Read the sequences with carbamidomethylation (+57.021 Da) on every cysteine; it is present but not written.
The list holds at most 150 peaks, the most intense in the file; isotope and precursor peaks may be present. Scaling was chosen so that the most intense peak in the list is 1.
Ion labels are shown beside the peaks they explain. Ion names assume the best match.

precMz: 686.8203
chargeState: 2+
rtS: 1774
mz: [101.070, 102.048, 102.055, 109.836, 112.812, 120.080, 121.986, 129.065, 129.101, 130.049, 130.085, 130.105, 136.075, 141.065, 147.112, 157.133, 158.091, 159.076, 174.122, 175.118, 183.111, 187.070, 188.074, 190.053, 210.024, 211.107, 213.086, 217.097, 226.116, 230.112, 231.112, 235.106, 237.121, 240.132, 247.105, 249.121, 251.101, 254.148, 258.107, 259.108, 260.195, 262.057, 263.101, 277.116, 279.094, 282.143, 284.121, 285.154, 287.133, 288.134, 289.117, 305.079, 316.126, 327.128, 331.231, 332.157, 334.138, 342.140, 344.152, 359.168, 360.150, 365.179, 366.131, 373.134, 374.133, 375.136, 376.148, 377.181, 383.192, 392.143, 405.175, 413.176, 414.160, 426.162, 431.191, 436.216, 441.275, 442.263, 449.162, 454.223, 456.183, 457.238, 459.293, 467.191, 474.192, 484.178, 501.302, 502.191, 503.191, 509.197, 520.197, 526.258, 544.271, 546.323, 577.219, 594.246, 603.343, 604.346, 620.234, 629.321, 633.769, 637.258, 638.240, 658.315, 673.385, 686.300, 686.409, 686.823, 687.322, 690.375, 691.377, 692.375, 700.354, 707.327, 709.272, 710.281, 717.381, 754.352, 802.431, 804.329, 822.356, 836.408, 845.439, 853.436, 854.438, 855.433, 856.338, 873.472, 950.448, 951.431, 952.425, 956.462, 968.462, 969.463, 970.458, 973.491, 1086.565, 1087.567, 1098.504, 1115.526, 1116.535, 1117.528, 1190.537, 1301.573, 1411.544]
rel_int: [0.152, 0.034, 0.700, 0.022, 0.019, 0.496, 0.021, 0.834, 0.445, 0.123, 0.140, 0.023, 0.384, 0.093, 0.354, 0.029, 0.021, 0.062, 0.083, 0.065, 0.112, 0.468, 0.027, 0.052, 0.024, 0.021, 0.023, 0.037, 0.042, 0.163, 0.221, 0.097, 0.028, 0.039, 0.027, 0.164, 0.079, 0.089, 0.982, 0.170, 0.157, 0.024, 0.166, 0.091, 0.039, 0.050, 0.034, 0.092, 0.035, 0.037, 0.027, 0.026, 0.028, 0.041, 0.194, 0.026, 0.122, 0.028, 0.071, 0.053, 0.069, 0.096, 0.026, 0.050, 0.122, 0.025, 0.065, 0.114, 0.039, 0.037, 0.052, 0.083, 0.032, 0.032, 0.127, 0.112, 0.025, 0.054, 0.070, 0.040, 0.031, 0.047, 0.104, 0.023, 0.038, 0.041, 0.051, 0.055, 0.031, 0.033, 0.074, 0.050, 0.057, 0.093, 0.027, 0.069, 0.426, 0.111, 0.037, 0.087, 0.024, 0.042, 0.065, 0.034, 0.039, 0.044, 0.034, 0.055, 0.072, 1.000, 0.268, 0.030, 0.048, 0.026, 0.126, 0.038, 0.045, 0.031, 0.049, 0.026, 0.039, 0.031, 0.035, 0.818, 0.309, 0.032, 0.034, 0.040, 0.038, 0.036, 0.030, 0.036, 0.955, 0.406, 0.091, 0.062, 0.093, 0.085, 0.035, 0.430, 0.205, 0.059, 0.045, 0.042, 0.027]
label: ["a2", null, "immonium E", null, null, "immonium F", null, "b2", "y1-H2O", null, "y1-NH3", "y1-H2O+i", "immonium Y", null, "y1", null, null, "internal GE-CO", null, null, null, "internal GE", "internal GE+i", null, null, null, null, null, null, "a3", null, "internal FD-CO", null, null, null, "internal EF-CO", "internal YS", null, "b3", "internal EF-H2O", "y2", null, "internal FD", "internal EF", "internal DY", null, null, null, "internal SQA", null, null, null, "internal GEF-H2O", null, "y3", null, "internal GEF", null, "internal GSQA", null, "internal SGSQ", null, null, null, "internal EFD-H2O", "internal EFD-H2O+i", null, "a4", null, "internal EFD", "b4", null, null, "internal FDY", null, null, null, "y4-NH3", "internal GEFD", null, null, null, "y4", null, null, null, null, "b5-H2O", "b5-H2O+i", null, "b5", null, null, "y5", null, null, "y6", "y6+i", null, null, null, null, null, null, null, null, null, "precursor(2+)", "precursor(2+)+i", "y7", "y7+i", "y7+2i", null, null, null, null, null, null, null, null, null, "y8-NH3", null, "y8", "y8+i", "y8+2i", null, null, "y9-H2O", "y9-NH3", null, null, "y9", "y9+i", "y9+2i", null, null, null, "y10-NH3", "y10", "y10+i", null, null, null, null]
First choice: AGEFDYSGSQAIK - secure, 99%
PTMs: none
Elemental formula: C60H89N15O22
Calculated monoisotopic mass: 1371.6307 Da
Error: -3.4 ppm
Matched intensity: 75%
Protein: Multifunctional protein CAD (CAD, P27708)
Protein positions: 409-421
Measured neutral mass: 1371.626 Da
Specificity: one end was not made by the enzyme

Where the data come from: Species: Homo sapiens. The study asks how CAD (trifunctional carbamoyl-phosphate synthase, aspartate transcarbamoylase, dihydroorotase) promotes cancer cell proliferation. FLAG-tagged CAD was affinity-purified from stably expressing HepG2 cells, and co-purifying proteins were identified by tandem mass spectrometry. Conditions of this sample: strain: HepG2; material: cell lysate; genotype: stable expression of FLAG-tagged CAD; treatment: pull-down with bait FLAG-CAD; extract: anti-FLAG M2 affinity purification, on-bead tryptic digest. Enzyme: trypsin. The fragmentation method was HCD, and the measurements were made on Q Exactive.